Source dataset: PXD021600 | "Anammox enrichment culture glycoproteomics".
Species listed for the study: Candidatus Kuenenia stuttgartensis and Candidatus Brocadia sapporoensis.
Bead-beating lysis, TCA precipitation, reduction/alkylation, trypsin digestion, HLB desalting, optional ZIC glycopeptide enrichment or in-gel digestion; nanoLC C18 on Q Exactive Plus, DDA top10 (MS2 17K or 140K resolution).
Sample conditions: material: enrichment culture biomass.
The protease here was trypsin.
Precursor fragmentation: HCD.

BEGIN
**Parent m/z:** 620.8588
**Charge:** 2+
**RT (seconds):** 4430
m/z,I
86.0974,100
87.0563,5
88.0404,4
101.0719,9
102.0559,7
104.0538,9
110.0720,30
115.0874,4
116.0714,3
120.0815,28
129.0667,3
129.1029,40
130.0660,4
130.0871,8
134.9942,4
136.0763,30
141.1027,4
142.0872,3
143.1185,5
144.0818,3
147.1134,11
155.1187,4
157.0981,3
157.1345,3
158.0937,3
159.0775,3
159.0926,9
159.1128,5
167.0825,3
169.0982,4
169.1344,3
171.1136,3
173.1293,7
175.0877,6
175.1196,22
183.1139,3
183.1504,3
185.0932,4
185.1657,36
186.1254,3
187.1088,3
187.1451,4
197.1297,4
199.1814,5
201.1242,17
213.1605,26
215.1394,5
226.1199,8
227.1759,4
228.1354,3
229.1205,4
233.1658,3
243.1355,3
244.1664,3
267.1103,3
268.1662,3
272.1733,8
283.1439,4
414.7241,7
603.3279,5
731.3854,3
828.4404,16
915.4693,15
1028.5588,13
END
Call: VLISPQWIER - near certain
Backbone bonds with an ion: 6 of 9
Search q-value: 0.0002
Species: Kuenenia stuttgartiensis
Neutral mass: 1239.703 Da
Fragment assignments:
ion	m/z
y1	175.1196
y4	603.3279
y5	731.3854
y6	828.4404
y6^2	414.7241
y7	915.4693
y8	1028.5588
b2	213.1605
y1-NH3	158.0937
a2	185.1657
internal SP-CO	157.0981
internal SP-H2O	167.0825
internal IS-CO	173.1293
internal IS-H2O	183.1139
internal SP	185.0932
internal LI-CO	199.1814
internal IS	201.1242
internal IE-CO	215.1394
internal PQ	226.1199
internal LI	227.1759
internal IE	243.1355
imm L/I	86.0974
imm Q	101.0719
imm E	102.0559
imm W	159.0926